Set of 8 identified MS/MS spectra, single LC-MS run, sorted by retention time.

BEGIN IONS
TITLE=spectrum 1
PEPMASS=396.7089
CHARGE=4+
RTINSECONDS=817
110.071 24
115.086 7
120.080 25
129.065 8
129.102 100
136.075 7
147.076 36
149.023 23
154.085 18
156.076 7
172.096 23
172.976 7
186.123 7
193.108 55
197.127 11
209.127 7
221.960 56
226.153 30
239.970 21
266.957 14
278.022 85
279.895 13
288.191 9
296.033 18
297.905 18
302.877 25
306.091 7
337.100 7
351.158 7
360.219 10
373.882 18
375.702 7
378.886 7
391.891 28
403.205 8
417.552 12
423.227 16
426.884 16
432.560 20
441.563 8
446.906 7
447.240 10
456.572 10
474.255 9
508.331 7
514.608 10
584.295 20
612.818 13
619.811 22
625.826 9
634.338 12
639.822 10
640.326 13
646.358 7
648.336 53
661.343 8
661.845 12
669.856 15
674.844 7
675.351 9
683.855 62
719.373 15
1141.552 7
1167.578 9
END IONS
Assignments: 110.071 (immonium H), 129.065 (y2-H2O), 147.076 (y2), 209.127 (b2-NH3), 226.153 (b2), 432.560 (b12^3+), 612.818 (b11^2+), 639.822 (b12-NH3^2+), 640.326 (b12-NH3^2+ 13C), 648.336 (b12^2+), 674.844 (b13-H2O^2+), 675.351 (b13-H2O^2+ 13C), 683.855 (b13^2+), 719.373 (b14^2+)
Shortlist: {"KPKTNMKHMAGAAAAG": "strong, 90%"}
Error: -0.4 ppm
Protein: Major prion protein (PRNP, P04156)
Location: 104-119

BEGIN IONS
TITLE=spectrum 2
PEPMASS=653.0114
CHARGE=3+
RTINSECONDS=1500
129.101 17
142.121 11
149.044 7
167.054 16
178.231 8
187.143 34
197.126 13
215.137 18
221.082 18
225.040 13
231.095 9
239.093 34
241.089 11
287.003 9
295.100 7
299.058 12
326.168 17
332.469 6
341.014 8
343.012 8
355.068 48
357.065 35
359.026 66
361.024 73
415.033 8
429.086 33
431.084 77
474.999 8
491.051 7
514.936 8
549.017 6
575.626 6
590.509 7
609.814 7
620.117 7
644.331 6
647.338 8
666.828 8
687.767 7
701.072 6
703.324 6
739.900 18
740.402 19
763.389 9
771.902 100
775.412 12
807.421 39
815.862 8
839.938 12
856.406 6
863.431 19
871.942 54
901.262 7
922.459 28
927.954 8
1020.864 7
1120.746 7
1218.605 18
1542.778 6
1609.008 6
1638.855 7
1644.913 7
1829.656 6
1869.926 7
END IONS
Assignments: 187.143 (a2), 197.126 (b2-H2O), 215.137 (b2), 231.095 (y2-NH3), 326.168 (b3-H2O), 609.814 (y10^2+), 647.338 (precursor-NH3^3+), 666.828 (y11^2+), 739.900 (y13-CH4SO^2+), 740.402 (y13-CH4SO^2+ 13C), 763.389 (y13-NH3^2+), 771.902 (y13^2+), 775.412 (y14-CH4SO^2+), 807.421 (y14^2+), 839.938 (y15-CH4SO^2+), 863.431 (y15-NH3^2+), 871.942 (y15^2+), 922.459 (y7), 1218.605 (y10), 1542.778 (y13)
Shortlist: {"LTEAPLNPKANREKM[Oxidation]TQ": "strong, 90%"}
Error: +1.3 ppm

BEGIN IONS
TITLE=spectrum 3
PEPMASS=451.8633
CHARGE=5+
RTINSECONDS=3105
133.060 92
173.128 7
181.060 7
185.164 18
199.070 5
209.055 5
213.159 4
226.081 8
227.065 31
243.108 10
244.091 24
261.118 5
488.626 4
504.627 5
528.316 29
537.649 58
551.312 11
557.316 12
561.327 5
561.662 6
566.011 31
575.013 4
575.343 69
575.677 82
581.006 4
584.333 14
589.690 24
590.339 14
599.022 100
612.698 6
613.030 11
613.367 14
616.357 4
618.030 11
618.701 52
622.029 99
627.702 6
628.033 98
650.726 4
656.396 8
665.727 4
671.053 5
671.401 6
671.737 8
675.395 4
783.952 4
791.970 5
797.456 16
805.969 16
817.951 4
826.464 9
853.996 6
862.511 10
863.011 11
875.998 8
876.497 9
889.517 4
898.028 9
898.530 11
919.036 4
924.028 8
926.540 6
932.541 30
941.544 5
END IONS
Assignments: 133.060 (y1), 185.164 (a2), 213.159 (b2), 243.108 (y2-H2O), 244.091 (y2-NH3), 261.118 (y2), 488.626 (b13^3+), 537.649 (b14^3+), 575.343 (b15^3+), 575.677 (b15^3+ 13C), 599.022 (b16^3+), 628.033 (b17^3+), 665.727 (b18^3+), 675.395 (b12-NH3^2+), 797.456 (b14-NH3^2+), 805.969 (b14^2+), 853.996 (b15-NH3^2+), 862.511 (b15^2+), 863.011 (b15^2+ 13C), 889.517 (b16-NH3^2+), 898.028 (b16^2+), 898.530 (b16^2+ 13C), 932.541 (b17-H2O^2+), 941.544 (b17^2+)
Shortlist: {"IVGGRKARPRQFPFLASIQN": "strong, 90%"}
Error: -0.4 ppm
Protein: Azurocidin (AZU1, P20160)
Location: 27-46

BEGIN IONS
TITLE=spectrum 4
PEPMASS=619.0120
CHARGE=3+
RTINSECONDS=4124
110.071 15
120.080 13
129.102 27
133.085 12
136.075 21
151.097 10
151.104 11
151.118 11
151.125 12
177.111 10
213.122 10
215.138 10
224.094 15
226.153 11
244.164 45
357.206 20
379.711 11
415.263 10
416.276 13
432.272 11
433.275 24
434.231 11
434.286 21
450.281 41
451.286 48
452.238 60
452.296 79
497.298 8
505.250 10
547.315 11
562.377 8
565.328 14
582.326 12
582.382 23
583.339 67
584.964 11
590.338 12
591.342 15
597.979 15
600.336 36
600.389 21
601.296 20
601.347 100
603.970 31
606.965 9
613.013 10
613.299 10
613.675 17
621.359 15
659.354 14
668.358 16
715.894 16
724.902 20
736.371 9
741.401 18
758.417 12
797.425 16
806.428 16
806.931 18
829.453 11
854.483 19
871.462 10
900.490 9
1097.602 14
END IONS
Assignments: 110.071 (immonium H), 129.102 (y1-H2O), 136.075 (immonium Y), 226.153 (y2-H2O), 244.164 (y2), 357.206 (LTAA internal), 379.711 (y6^2+), 621.359 (y5), 659.354 (b12-H2O^2+), 668.358 (b12^2+), 715.894 (b13-H2O^2+), 724.902 (b13^2+), 741.401 (b6), 758.417 (y6), 797.425 (b14-H2O^2+), 806.428 (b14^2+), 806.931 (b14^2+ 13C), 829.453 (y7), 854.483 (b7), 871.462 (y15^2+), 900.490 (y8), 1097.602 (b10)
Shortlist: {"LGDRWILTAAHTLYPK": "strong, 85%", "LGDRWILTAAHTIYPK": "very weak, 15%"}
Error: -0.6 ppm

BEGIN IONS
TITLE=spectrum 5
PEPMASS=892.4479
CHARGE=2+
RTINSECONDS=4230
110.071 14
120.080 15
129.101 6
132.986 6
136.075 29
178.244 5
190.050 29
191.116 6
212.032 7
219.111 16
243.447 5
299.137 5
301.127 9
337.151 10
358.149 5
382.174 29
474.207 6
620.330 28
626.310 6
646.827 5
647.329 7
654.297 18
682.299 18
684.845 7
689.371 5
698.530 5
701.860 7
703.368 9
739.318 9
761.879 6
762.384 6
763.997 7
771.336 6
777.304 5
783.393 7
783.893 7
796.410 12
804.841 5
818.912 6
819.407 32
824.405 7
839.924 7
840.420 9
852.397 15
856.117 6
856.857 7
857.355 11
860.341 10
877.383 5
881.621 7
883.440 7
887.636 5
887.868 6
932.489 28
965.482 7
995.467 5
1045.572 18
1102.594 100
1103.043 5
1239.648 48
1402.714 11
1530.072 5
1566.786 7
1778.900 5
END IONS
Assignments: 110.071 (immonium H), 120.080 (immonium F), 136.075 (immonium Y), 191.116 (a2), 219.111 (b2), 301.127 (YH internal), 358.149 (YHG internal), 382.174 (b3), 620.330 (y11^2+), 646.827 (b11^2+), 647.329 (b11^2+ 13C), 654.297 (a5), 682.299 (b5), 701.860 (y12^2+), 703.368 (b12^2+), 739.318 (b6), 762.384 (y6), 783.393 (y13^2+), 783.893 (y13^2+ 13C), 796.410 (b13^2+), 818.912 (y14^2+), 819.407 (y7), 824.405 (a7), 839.924 (b14^2+), 840.420 (b14^2+ 13C), 852.397 (b7), 883.440 (precursor-H2O^2+), 932.489 (y8), 965.482 (b8), 1045.572 (y9), 1102.594 (y10), 1239.648 (y11), 1402.714 (y12)
Shortlist: {"FAYYHGLLGNRLWSS": "very strong, 99%"}
Error: -1.6 ppm
Protein: Lysosomal protective protein (CTSA, P10619)
Location: 221-235

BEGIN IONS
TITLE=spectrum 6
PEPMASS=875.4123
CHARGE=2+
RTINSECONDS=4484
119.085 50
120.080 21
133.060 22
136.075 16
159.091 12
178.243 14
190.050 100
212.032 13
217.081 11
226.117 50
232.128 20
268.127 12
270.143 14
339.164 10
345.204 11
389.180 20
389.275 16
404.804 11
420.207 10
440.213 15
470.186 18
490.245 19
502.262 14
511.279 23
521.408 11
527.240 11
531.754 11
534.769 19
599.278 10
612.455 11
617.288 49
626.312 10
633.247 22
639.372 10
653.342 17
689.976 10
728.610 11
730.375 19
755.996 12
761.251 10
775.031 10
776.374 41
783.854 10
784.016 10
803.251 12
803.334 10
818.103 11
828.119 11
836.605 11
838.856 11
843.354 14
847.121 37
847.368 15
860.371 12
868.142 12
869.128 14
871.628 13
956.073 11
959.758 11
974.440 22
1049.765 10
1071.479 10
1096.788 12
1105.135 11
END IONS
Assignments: 133.060 (y1), 136.075 (immonium Y), 217.081 (a2), 232.128 (y2), 420.207 (y4), 470.186 (b4), 633.247 (b5), 776.374 (y8), 843.354 (b7-H2O), 974.440 (b8)
Shortlist: {"DEPQYLDLPSTATSVN": "strong, 90%"}
Error: -0.2 ppm
Protein: Fibronectin (FN1, P02751)
Location: 761-776

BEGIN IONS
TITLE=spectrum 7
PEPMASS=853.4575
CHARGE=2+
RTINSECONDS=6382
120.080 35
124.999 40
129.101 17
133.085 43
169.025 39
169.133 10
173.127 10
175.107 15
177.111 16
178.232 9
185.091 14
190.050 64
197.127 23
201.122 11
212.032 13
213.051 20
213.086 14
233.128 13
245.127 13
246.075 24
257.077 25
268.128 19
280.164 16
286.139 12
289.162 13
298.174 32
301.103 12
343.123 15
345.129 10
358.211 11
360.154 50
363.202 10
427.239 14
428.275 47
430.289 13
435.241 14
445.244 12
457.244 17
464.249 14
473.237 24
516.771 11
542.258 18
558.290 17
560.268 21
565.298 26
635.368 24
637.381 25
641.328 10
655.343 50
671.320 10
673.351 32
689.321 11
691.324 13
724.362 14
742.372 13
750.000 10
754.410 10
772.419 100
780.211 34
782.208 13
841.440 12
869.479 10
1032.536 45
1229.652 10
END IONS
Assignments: 120.080 (immonium F), 175.107 (y2), 185.091 (a2), 213.086 (b2), 280.164 (PVT-H2O internal), 298.174 (PVT internal), 358.211 (PFL internal), 360.154 (b3), 445.244 (a4), 457.244 (VPYP internal), 473.237 (b4), 542.258 (b5-H2O), 558.290 (PYPVT internal), 560.268 (b5), 655.343 (b6-H2O), 673.351 (b6), 754.410 (b7-H2O), 772.419 (b7), 869.479 (b8), 1032.536 (b9)
Shortlist: {"DPFLSLVPYPVTTTVG": "very strong, 99%"}
Error: +1.8 ppm
Protein: Platelet glycoprotein 4 (CD36, P16671)
Location: 184-199

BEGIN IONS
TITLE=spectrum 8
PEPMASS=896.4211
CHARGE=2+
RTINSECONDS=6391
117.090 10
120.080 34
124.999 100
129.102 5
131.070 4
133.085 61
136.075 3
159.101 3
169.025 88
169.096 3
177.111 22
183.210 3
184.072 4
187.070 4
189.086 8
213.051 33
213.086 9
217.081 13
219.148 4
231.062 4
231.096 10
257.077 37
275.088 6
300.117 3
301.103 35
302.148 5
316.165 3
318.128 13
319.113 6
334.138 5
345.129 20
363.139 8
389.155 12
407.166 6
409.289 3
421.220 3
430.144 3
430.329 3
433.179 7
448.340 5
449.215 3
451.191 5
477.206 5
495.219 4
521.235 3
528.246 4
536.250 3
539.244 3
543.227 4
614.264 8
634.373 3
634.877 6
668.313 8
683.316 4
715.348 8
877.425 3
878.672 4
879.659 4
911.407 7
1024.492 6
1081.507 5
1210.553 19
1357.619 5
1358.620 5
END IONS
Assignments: 120.080 (immonium F), 231.096 (y2-H2O), 302.148 (b3), 318.128 (y3-H2O), 421.220 (a4), 449.215 (b4), 683.316 (b6), 911.407 (b8), 1024.492 (b9), 1081.507 (b10), 1210.553 (b11), 1357.619 (b12), 1358.620 (b12 13C)
Shortlist: {"FPGFFSPMLGEFVSET": "strong, 90%"}
Error: +2.8 ppm
Protein: Fibrinogen alpha chain (FGA, P02671)
Location: 529-544

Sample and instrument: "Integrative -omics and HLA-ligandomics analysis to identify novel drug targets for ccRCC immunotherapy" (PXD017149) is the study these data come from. Material from Homo sapiens was analysed. HLA ligandomics of clear cell renal cell carcinoma tumors, paired non-tumor kidney tissue and benign tissues was used to find tumor-exclusive HLA-presented peptides. These were intersected with ccRCC-enriched pathway genes from transcriptomics to propose immunotherapy targets. Sample details: material: tumor tissue; clinical group: clear cell renal cell carcinoma; extract: HLA class II peptides (Tü39 and L243 immunoprecipitation). Measurement was carried out with no protease digestion. Fragmentation: HCD; instrument: LTQ Orbitrap.